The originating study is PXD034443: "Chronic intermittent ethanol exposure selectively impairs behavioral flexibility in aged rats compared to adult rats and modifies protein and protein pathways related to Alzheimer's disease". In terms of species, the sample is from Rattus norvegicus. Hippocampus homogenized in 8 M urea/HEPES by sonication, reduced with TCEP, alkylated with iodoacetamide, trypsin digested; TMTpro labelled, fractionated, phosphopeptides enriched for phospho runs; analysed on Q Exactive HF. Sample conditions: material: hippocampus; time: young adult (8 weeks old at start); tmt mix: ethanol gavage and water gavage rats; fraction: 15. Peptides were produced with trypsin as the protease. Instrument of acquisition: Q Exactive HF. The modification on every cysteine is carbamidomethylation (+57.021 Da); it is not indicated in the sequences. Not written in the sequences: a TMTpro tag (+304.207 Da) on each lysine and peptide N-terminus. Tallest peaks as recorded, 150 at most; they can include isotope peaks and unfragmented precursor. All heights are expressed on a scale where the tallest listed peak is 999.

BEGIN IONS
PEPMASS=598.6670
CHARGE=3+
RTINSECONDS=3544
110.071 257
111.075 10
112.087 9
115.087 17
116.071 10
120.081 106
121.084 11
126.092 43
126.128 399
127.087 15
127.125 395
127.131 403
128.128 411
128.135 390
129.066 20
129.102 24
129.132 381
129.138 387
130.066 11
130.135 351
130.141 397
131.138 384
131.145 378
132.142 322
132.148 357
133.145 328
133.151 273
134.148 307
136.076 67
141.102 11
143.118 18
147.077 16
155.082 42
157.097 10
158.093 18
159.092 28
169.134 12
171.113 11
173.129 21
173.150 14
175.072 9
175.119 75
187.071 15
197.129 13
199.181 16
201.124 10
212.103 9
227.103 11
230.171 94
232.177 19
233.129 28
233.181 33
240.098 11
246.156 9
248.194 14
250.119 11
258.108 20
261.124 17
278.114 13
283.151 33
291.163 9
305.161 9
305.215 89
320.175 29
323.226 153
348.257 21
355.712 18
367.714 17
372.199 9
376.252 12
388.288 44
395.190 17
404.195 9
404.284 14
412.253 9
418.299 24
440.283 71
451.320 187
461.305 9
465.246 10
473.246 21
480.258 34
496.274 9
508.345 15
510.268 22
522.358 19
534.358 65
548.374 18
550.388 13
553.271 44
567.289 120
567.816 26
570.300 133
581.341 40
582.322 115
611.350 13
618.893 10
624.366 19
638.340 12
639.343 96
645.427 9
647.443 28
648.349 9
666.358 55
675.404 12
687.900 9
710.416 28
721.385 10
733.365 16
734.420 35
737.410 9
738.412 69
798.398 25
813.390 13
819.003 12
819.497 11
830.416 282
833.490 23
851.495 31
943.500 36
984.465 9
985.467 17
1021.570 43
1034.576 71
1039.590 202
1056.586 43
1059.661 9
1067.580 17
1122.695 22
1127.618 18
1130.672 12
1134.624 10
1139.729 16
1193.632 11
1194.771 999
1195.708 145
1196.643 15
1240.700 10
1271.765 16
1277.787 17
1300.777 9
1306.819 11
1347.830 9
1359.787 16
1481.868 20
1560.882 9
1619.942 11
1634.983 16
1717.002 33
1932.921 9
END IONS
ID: NYGVIIPYPPSNR
Confidence: 99%
Modifications: only the fixed ones | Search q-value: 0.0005 | Organism: Rattus norvegicus
Interpreted peaks: 112.087 (Imm-R-NH3) | 126.128 (reporter) | 127.125 (reporter) | 127.131 (reporter) | 128.128 (reporter) | 128.135 (reporter) | 129.132 (reporter) | 129.138 (reporter) | 130.135 (reporter) | 130.141 (reporter) | 131.138 (reporter) | 131.145 (reporter) | 132.142 (reporter) | 132.148 (reporter) | 133.145 (reporter) | 133.151 (reporter) | 134.148 (reporter) | 136.076 (Imm-Y) | 158.093 (y1-NH3) | 175.119 (y1) | 305.215 (tag ion) | 473.246 (y4) | 553.271 (y5-NH3) | 570.300 (y5) | 582.322 (b2) | 611.350 (a3) | 639.343 (b3) | 710.416 (a4) | 721.385 (b4-NH3) | 733.365 (y6) | 738.412 (b4) | 813.390 (y7-NH3) | 830.416 (y7) | 833.490 (b5-H2O) | 851.495 (b5) | 943.500 (y8) | 1056.586 (y9)